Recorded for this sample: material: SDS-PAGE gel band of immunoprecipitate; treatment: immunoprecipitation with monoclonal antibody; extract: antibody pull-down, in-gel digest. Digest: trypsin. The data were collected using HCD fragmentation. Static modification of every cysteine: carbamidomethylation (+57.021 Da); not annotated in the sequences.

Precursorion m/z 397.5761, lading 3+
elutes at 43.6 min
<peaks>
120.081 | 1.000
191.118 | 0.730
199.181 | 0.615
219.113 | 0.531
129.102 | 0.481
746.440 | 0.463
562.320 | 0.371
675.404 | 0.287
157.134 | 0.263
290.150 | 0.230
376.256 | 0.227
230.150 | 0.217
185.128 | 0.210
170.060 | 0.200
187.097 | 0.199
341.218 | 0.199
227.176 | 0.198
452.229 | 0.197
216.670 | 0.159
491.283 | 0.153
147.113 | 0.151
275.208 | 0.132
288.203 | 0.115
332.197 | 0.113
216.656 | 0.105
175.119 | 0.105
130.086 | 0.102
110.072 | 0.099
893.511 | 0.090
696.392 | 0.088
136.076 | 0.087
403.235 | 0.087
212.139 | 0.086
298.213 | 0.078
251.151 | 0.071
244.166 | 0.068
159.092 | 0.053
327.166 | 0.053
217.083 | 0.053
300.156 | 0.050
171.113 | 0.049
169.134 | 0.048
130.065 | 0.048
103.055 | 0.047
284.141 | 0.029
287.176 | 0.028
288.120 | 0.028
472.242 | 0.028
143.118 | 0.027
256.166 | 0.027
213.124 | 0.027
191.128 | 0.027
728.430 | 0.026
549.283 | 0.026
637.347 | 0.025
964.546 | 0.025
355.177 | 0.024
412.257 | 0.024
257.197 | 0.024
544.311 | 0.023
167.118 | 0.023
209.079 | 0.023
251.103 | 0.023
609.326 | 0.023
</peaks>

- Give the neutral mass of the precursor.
  Neutral mass = 3 × (m/z − 1.00728) = 1189.706 Da.

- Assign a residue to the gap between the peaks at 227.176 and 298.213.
  gap=71.037; residue=alanine (A); residue mass=71.037

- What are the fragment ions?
  y1 = 147.113, y2 = 275.208, y3 = 376.256, y4 = 491.283, y5 = 562.320, y6 = 675.404, y7 = 746.440, y8 = 893.511, y9 = 964.546, b2 = 227.176, b3 = 298.213, y1-H2O = 129.102, y1-NH3 = 130.086, y2-H2O = 257.197, y5-H2O = 544.311, y7-H2O = 728.430, a2 = 199.181, int. LA-CO = 157.134, int. LA = 185.128, int. AF-CO = 191.118, int. TK-H2O = 212.139, int. DT = 217.083, int. AF = 219.113, int. TK = 230.150, int. ALA = 256.166, int. ADT = 288.120, int. AFA = 290.150, int. LAD = 300.156, int. LAF = 332.197, int. LAFA = 403.235, immonium F = 120.081

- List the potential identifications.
  * LLAFALADTKK	99%